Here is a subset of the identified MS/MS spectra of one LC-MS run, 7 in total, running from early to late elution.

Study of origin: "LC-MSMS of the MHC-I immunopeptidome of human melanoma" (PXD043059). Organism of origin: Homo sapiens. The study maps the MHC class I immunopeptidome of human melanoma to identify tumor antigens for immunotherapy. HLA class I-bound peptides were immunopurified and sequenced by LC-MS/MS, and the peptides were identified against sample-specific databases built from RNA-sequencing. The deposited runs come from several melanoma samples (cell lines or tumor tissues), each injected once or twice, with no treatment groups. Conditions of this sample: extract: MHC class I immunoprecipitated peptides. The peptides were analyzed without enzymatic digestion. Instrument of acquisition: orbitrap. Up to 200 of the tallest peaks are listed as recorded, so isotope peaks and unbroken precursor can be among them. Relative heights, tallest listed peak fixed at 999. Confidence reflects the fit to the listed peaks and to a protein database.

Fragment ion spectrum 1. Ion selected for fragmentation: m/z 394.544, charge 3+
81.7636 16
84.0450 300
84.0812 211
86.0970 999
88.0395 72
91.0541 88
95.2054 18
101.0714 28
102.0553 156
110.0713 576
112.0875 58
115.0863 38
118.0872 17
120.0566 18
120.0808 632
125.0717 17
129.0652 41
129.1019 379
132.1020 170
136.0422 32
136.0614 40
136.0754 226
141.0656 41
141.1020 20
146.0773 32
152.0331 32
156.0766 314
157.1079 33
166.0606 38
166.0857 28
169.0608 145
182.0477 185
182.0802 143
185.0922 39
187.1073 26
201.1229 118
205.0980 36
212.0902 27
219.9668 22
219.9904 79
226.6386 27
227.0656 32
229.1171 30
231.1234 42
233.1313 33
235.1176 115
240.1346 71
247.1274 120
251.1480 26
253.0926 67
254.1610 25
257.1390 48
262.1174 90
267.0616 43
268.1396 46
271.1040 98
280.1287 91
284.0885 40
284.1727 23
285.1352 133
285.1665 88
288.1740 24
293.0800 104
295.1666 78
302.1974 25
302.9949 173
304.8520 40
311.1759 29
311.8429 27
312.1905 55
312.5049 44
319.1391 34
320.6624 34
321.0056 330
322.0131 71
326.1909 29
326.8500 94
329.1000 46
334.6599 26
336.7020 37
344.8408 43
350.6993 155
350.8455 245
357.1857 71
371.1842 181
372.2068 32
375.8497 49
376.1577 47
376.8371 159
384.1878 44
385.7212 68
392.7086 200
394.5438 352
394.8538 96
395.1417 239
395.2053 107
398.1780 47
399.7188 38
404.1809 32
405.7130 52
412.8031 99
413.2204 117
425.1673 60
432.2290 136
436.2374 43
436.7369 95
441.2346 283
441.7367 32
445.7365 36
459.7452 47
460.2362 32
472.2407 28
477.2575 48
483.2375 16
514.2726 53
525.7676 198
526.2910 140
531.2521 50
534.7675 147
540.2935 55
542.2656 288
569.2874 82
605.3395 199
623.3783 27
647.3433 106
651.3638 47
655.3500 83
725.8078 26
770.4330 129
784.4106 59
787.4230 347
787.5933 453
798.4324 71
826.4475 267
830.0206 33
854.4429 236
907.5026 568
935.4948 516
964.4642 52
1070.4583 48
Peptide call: RQKTHFHDL
Confidence in the match: confident
Identified fragments:
* 86.0970 = imm(L/I)
* 120.0808 = imm(F)
* 110.0713 = imm(H)
* 907.5026 = a7
* 935.4948 = b7
* 394.5438 = p^3
* 84.0450 = imm(Q-17)
* 84.0812 = imm(K-17)
* 525.7676 = b8^2
* 132.1020 = y1
* 247.1274 = y2
* 285.1665 = b2
* 88.0395 = imm(D)
* 798.4324 = b6
* 112.0875 = imm(R-17)
* 514.2726 = internal KTHF
* 531.2521 = y4
* 651.3638 = b5
* 459.7452 = b7-17^2
* 268.1396 = b2-17
* 384.1878 = y3
* 399.7188 = b6^2
* 229.1171 = y2-18
* 326.1909 = b5^2
* 101.0714 = imm(Q)
* 334.6599 = y5^2

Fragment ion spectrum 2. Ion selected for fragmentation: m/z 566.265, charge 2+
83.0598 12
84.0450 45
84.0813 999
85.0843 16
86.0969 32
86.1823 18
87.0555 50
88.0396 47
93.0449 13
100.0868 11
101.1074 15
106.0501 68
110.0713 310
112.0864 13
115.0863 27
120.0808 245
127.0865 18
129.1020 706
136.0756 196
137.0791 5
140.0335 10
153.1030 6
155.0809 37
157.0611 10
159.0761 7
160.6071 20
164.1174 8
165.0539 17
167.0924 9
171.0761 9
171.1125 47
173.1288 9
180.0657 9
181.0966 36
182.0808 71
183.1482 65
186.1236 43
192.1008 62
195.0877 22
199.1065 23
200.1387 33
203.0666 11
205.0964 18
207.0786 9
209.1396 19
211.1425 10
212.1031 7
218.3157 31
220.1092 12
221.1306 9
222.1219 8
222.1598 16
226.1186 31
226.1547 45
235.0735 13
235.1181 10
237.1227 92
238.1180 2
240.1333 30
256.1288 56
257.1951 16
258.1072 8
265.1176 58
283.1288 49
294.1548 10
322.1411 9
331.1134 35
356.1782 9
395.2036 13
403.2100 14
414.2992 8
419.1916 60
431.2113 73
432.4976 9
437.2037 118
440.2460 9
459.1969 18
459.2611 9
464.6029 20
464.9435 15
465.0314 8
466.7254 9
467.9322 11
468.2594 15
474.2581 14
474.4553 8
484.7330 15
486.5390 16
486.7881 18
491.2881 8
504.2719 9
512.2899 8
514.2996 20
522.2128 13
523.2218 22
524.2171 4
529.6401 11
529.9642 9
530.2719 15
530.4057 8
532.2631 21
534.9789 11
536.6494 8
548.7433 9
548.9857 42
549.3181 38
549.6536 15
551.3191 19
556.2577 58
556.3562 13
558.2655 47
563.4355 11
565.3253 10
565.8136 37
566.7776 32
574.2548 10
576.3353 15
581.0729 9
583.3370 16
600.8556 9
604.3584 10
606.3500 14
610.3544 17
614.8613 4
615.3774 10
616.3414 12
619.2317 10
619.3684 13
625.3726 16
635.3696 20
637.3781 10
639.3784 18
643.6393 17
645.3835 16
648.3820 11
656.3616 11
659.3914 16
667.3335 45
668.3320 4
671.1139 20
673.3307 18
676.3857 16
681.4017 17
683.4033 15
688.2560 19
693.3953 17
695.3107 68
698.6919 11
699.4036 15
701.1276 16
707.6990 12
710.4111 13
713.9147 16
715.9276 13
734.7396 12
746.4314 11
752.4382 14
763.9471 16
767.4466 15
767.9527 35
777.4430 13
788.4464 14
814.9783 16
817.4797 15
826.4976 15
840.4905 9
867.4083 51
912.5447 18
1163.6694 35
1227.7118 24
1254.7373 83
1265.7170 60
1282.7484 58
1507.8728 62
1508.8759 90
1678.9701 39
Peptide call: YTGHVHPGTY
Confidence in the match: confident
Identified fragments:
* 110.0713 = imm(H)
* 136.0756 = imm(Y)
* 437.2037 = y4
* 237.1227 = a2
* 431.2113 = internal GHVH
* 182.0808 = y1
* 419.1916 = y4-18
* 265.1176 = b2
* 256.1288 = internal PGT
* 867.4083 = y8
* 283.1288 = y2
* 558.2655 = b5
* 459.1969 = b4
* 673.3307 = y6
* 530.2719 = a5
* 484.7330 = y9^2
* 395.2036 = internal TGHV
* 294.1548 = internal GHV
* 574.2548 = y5
* 322.1411 = b3
* 466.7254 = b9-18^2
* 137.0791 = imm(Y) M+1
* 238.1180 = internal PGT-18

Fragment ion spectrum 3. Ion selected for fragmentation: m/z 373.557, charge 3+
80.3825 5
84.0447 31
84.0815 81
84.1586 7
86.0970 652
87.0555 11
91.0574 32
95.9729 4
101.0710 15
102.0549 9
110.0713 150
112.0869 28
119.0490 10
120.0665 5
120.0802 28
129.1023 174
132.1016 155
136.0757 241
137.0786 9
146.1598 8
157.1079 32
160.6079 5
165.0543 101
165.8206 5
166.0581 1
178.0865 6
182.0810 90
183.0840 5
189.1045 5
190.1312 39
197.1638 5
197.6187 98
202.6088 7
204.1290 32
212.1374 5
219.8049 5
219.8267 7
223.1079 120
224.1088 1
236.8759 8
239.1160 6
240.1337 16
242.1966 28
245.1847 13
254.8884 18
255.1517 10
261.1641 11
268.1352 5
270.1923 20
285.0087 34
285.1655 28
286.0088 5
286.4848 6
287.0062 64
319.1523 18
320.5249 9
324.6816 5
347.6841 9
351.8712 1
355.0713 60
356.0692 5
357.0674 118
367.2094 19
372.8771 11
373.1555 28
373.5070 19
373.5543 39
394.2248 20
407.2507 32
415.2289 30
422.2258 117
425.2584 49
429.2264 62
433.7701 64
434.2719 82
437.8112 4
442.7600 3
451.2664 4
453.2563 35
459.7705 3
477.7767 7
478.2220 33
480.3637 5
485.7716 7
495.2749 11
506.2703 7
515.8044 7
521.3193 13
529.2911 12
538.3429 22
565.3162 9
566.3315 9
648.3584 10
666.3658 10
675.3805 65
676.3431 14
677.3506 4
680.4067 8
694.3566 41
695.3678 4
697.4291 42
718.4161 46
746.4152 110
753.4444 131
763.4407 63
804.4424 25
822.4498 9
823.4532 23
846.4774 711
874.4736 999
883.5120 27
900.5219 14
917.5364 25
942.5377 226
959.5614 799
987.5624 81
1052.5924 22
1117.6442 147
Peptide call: RQHPRAQLL
Confidence in the match: confident
Identified fragments:
* 874.4736 = b7
* 959.5614 = a8
* 846.4774 = a7
* 86.0970 = imm(L/I)
* 132.1016 = y1
* 110.0713 = imm(H)
* 422.2258 = b3
* 746.4152 = b6
* 987.5624 = b8
* 675.3805 = b5
* 429.2264 = b7-17^2
* 718.4161 = a6
* 697.4291 = y6
* 373.5543 = p^3
* 453.2563 = internal PRAQ
* 84.0447 = imm(Q-17)
* 285.1655 = b2
* 112.0869 = imm(R-17)
* 394.2248 = a3
* 101.0710 = imm(Q)
* 245.1847 = y2
* 680.4067 = y6-17
* 485.7716 = b8-17^2
* 202.6088 = b3-18^2
* 268.1352 = b2-17

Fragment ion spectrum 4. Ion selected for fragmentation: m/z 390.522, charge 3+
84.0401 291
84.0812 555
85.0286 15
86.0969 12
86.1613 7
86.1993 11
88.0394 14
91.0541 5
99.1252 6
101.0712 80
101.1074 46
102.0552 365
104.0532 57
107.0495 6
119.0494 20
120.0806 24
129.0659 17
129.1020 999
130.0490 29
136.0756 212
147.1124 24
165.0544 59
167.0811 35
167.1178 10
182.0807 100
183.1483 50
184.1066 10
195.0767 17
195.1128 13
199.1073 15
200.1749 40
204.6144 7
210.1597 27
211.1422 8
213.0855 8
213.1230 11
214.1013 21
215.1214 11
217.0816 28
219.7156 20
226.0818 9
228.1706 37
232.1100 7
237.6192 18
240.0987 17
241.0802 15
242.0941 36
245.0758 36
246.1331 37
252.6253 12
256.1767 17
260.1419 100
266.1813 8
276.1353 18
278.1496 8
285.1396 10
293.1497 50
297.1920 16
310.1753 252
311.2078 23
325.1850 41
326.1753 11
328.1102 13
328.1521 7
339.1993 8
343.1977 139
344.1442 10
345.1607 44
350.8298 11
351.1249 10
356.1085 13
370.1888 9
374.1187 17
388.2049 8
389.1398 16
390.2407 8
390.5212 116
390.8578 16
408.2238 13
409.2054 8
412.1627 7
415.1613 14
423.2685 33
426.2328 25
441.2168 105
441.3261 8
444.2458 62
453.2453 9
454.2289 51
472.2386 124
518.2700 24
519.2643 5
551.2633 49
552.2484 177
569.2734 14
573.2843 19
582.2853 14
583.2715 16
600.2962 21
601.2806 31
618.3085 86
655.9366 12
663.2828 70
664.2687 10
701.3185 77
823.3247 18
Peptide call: KVDEEQMKY
Confidence in the match: confident
Identified fragments:
* 84.0812 = imm(K-17)
* 102.0552 = imm(E)
* 310.1753 = y2
* 136.0756 = imm(Y)
* 552.2484 = y4-17
* 343.1977 = b3
* 472.2386 = b4
* 390.5212 = p^3
* 441.2168 = y3
* 182.0807 = y1
* 101.0712 = imm(Q)
* 444.2458 = a4
* 104.0532 = imm(M)
* 454.2289 = b4-18
* 293.1497 = y2-17
* 551.2633 = y4-18
* 101.1074 = a1
* 325.1850 = b3-18
* 200.1749 = a2
* 228.1706 = b2
* 601.2806 = b5
* 210.1597 = b2-18
* 573.2843 = a5
* 374.1187 = internal DEE
* 583.2715 = b5-18
* 390.8578 = p^3 M+1
* 88.0394 = imm(D)
* 569.2734 = y4
* 356.1085 = internal DEE-18
* 285.1396 = y4^2
* 344.1442 = internal VDE
* 211.1422 = b2-17

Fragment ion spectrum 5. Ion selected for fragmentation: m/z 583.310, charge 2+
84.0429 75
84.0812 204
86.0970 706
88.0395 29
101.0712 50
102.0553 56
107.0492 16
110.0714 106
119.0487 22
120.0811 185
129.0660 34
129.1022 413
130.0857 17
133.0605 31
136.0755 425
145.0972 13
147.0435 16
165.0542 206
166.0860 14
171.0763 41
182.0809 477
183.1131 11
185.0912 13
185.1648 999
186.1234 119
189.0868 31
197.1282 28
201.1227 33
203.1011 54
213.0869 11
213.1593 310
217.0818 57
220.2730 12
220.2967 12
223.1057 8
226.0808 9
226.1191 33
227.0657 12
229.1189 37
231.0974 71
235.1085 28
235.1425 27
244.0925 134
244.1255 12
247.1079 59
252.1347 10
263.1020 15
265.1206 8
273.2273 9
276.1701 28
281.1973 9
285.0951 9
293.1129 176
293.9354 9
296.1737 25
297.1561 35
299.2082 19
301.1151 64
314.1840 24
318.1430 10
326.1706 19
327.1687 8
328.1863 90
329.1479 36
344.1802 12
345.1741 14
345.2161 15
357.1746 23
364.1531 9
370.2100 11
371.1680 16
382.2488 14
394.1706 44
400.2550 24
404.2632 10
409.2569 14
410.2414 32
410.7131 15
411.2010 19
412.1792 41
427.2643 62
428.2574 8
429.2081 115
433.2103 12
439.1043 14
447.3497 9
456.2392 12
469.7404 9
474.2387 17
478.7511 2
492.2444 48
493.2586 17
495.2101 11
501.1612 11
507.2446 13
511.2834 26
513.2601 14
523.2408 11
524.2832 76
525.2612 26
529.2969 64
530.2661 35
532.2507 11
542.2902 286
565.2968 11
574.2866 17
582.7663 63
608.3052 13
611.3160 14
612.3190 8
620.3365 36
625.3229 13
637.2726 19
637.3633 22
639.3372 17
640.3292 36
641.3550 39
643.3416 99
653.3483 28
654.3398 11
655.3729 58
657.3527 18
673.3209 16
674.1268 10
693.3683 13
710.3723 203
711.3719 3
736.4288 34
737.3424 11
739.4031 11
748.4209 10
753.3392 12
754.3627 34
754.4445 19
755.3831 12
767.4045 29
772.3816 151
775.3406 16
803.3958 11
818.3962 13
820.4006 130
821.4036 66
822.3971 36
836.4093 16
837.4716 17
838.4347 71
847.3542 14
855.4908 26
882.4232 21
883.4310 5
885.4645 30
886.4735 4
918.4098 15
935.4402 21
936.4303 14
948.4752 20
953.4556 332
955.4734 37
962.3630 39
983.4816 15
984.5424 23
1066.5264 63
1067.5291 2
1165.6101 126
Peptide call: VLDQGKITEY
Confidence in the match: confident
Identified fragments:
* 185.1648 = a2
* 86.0970 = imm(L/I)
* 182.0809 = y1
* 136.0755 = imm(Y)
* 953.4556 = y8
* 213.1593 = b2
* 84.0812 = imm(K-17)
* 710.3723 = y6
* 293.1129 = y2-18
* 244.0925 = internal DQ
* 1165.6101 = p
* 186.1234 = internal GK
* 429.2081 = internal DQGK
* 328.1863 = b3
* 84.0429 = imm(E-18)
* 838.4347 = y7
* 231.0974 = internal TE
* 301.1151 = internal DQG
* 1066.5264 = y9
* 427.2643 = internal QGKI
* 102.0553 = imm(E)
* 203.1011 = internal TE-28
* 101.0712 = imm(Q)
* 641.3550 = b6
* 229.1189 = internal LD
* 736.4288 = b7-18
* 201.1227 = internal LD-28
* 88.0395 = imm(D)
* 653.3483 = y5
* 525.2612 = y4
* 855.4908 = b8
* 314.1840 = internal QGK
* 400.2550 = internal GKIT
* 984.5424 = b9
* 357.1746 = internal LDQ
* 935.4402 = y8-18
* 411.2010 = y7-17^2
* 754.4445 = b7
* 326.1706 = internal ITE-18
* 299.2082 = internal GKI
* 837.4716 = b8-18
* 410.7131 = y7-18^2
* 936.4303 = y8-17
* 513.2601 = b5
* 507.2446 = y4-18
* 456.2392 = b4
* 344.1802 = internal ITE
* 213.0869 = internal TE-18
* 711.3719 = y6 M+1
* 1067.5291 = y9 M+1

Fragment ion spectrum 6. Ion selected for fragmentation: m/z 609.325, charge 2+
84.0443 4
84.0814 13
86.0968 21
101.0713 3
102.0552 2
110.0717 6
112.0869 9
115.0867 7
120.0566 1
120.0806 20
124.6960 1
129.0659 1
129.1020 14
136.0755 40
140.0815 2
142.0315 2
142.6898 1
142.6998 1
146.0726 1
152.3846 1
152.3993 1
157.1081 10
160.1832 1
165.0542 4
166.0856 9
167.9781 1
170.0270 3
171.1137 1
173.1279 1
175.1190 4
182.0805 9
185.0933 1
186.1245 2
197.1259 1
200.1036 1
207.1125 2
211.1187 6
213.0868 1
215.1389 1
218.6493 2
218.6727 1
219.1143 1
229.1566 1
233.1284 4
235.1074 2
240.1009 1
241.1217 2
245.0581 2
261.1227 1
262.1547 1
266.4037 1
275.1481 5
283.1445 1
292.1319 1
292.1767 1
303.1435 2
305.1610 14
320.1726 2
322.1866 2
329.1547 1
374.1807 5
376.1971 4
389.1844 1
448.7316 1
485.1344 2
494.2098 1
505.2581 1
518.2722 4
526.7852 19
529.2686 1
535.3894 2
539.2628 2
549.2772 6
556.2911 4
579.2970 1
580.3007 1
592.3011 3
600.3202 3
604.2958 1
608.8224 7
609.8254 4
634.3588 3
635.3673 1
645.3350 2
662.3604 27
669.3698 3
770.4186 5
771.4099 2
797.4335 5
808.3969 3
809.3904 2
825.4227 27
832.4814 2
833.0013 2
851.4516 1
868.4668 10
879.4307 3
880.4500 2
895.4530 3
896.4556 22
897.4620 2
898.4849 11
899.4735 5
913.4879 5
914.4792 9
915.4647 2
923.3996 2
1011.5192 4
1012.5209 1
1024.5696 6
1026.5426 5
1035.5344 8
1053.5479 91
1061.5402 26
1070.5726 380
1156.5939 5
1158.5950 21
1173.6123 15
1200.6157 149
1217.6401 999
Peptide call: RYQTLYARF
Confidence in the match: probable
Identified fragments:
* 1217.6401 = p
* 136.0755 = imm(Y)
* 825.4227 = b6
* 662.3604 = b5
* 1061.5402 = y8
* 896.4556 = b7
* 86.0968 = imm(L/I)
* 120.0806 = imm(F)
* 526.7852 = b8^2
* 305.1610 = y2-17
* 898.4849 = y7
* 868.4668 = a7
* 112.0869 = imm(R-17)
* 166.0856 = y1
* 1035.5344 = b8-17
* 549.2772 = b4
* 770.4186 = y6
* 797.4335 = a6
* 84.0443 = imm(Q-17)
* 518.2722 = b8-17^2
* 556.2911 = y4
* 376.1971 = y3-17
* 808.3969 = b6-17
* 101.0713 = imm(Q)
* 669.3698 = y5
* 879.4307 = b7-17
* 600.3202 = p-18^2
* 645.3350 = b5-17
* 539.2628 = y4-17
* 320.1726 = b2
* 322.1866 = y2
* 303.1435 = b2-17
* 897.4620 = b7 M+1
* 292.1767 = a2
* 448.7316 = b7^2

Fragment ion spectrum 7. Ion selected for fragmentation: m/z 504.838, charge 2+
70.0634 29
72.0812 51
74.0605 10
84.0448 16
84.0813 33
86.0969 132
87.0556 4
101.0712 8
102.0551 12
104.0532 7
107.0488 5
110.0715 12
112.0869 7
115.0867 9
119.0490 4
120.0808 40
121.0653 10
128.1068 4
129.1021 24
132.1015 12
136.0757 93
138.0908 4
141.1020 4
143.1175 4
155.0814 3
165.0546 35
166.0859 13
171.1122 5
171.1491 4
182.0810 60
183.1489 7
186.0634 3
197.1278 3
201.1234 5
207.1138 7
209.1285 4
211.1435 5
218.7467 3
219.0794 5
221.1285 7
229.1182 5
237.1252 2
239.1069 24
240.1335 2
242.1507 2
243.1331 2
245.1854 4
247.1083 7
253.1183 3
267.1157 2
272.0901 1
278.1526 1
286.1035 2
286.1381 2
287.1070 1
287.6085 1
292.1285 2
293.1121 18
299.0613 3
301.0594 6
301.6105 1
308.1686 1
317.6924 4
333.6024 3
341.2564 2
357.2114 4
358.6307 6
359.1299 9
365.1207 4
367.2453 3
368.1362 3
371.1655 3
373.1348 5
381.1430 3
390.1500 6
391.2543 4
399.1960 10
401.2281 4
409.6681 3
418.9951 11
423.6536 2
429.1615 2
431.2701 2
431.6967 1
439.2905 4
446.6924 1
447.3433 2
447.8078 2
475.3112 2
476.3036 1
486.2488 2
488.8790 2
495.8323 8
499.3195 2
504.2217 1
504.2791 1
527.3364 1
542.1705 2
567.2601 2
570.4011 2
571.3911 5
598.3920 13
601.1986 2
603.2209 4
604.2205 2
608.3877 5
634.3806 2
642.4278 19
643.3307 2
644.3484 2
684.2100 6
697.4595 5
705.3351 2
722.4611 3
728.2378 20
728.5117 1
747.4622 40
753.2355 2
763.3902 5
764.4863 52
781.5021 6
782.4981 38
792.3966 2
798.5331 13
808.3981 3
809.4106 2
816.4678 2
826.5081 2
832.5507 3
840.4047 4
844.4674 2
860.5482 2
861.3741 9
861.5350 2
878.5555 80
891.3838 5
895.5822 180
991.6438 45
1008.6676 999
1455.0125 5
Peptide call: LPRAAVRIL
Confidence in the match: confident
Identified fragments:
* 1008.6676 = p
* 895.5822 = y8
* 86.0969 = imm(L/I)
* 878.5555 = y8-17
* 764.4863 = b7
* 72.0812 = imm(V)
* 747.4622 = b7-17
* 70.0634 = imm(P)
* 642.4278 = y6
* 798.5331 = y7
* 132.1015 = y1
* 495.8323 = p-18^2
* 183.1489 = a2
* 112.0869 = imm(R-17)
* 781.5021 = y7-17
* 571.3911 = y5
* 608.3877 = b6
* 211.1435 = b2
* 439.2905 = b8^2
* 245.1854 = y2
* 391.2543 = y7-17^2
* 367.2453 = b3
* 860.5482 = b8-17
* 242.1507 = internal AAV